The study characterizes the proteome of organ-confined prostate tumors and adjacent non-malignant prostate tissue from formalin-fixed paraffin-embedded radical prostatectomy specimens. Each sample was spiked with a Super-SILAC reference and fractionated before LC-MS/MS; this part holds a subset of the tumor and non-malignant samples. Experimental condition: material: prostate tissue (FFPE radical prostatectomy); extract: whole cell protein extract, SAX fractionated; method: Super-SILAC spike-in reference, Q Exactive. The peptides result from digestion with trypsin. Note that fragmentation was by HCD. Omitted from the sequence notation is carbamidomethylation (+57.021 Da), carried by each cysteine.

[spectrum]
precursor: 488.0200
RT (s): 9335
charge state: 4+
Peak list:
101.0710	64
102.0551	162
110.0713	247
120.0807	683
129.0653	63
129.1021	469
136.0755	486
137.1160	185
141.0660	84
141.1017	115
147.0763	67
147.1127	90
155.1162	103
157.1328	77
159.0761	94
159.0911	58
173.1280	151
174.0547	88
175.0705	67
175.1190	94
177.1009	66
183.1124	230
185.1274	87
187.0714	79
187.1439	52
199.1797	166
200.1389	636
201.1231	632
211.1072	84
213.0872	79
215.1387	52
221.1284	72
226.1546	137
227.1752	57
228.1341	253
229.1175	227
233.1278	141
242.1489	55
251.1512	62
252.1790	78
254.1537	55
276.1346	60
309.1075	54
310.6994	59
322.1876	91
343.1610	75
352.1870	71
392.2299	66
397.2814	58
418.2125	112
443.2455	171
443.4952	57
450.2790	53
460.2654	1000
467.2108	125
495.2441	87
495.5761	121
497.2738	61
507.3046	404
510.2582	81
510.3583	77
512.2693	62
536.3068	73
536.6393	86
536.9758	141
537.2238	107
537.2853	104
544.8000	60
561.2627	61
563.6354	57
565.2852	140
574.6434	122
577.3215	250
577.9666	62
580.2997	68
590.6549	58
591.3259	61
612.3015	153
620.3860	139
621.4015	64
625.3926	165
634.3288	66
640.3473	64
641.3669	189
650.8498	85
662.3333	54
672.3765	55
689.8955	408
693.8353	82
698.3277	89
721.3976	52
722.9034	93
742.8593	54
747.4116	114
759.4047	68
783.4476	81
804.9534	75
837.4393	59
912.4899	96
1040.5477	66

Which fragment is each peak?
101.0710 -> imm(Q), 102.0551 -> imm(E), 120.0807 -> imm(F), 136.0755 -> imm(Y), 175.1190 -> y1, 200.1389 -> a2, 201.1231 -> internal-LD-CO, 211.1072 -> b2-NH3, 213.0872 -> internal-DP, 226.1546 -> internal-PK, 228.1341 -> b2, 229.1175 -> internal-LD, 242.1489 -> internal-LQ, 254.1537 -> y4(2+), 310.6994 -> y5(2+), 322.1876 -> y2, 343.1610 -> b3, 392.2299 -> y6(2+), 450.2790 -> y3, 460.2654 -> y11(3+), 507.3046 -> y4, 512.2693 -> y8-NH3(2+), 536.3068 -> y13(3+), 536.6393 -> y13(3+) iso1, 536.9758 -> y13(3+) iso2, 574.6434 -> y14(3+), 577.3215 -> y9(2+), 620.3860 -> y5, 641.3669 -> y10(2+), 689.8955 -> y11(2+), 747.4116 -> y12(2+), 759.4047 -> internal-PKLQEY, 783.4476 -> y6, 912.4899 -> y7, 1040.5477 -> y8

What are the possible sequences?
NLDIDPKLQEYLGKFR (prob. 99%)

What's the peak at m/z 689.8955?
Assignment for m/z 689.8955: y11(2+), i.e. the last 11 residues (PKLQEYLGKFR), charge 2+.

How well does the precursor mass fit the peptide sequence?
Theoretical m/z 488.0177; mass error +4.7 ppm.